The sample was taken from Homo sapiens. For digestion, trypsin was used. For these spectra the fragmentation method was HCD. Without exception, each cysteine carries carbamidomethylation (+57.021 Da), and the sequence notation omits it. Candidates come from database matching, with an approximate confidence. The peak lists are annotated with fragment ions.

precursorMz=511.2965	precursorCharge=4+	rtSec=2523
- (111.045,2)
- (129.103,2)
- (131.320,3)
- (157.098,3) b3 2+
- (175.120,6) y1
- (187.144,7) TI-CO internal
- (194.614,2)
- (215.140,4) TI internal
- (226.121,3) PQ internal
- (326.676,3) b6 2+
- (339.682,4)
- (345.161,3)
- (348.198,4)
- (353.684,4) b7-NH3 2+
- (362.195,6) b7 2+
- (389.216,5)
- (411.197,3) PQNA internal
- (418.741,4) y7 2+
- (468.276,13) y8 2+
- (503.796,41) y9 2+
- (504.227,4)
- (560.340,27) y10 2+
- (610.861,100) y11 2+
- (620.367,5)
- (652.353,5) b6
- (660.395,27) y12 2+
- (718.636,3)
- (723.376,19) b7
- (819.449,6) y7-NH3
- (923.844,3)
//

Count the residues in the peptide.
19 residues in total.

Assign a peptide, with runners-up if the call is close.
- SPKPQNAVTIAVSSRALFR [high]

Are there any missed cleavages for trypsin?
1 missed: after R15.

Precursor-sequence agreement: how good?
The calculated m/z comes out at 511.2931, for an error of +6.7 ppm.

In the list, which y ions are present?
y1, y7, y8, y9, y10, y11 and y12.